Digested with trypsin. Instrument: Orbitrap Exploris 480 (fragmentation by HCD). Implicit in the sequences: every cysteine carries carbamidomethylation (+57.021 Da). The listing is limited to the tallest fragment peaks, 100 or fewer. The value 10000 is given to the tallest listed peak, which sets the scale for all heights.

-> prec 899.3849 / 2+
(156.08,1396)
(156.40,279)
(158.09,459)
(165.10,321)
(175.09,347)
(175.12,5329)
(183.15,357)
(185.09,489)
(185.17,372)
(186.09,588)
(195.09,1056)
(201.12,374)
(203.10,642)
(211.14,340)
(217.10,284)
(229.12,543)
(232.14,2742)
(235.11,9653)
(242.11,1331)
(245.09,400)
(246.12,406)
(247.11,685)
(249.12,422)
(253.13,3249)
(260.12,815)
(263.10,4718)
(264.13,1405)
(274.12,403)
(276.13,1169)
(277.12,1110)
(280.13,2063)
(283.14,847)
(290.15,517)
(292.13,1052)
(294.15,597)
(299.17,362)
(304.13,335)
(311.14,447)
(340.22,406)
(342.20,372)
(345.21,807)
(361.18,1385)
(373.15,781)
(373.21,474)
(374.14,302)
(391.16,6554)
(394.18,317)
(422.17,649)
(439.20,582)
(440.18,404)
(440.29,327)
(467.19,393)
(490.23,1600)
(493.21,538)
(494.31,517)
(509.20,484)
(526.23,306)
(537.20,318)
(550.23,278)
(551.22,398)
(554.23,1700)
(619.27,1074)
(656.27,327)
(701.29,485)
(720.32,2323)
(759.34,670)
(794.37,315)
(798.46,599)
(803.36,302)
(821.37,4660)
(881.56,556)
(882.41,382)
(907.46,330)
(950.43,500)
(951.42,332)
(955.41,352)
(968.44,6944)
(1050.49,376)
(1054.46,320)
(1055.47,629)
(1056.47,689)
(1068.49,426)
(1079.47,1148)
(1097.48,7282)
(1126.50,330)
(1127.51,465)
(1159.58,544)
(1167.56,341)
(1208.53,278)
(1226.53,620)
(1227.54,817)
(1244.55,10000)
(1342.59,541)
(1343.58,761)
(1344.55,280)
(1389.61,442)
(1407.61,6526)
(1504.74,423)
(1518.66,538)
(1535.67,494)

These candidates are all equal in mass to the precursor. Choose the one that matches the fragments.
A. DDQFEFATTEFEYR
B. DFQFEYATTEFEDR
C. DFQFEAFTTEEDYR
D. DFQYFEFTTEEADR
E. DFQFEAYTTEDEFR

The answer is D.

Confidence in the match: 0.99
Fragment annotation: y1-NH3 (158.09), y1 (175.12), int TT-H2O (185.09), int TT (203.10), a2 (235.11), b2-H2O (245.09), int FT (249.12), b2 (263.10), int QY-CO (264.13), int FQ (276.13), int FE (277.12), int YF-CO (283.14), y2 (290.15), int QY (292.13), int YF (311.14), y3 (361.18), b3-H2O (373.15), b3 (391.16), int YFE-H2O (422.17), int FQY (439.20), int YFE (440.18), y4 (490.23), b4-NH3 (537.20), b4 (554.23), y5 (619.27), b5 (701.29), y6 (720.32), y12-H2O²⁺ (759.34), y7-H2O (803.36), y7 (821.37), y8-H2O (950.43), y8-NH3 (951.42), y8 (968.44), y9-H2O (1079.47), y9 (1097.48), y10-H2O (1226.53), y10-H2O M+1 (1227.54), y10 (1244.55), y11-H2O (1389.61), y11 (1407.61), y12 (1535.67)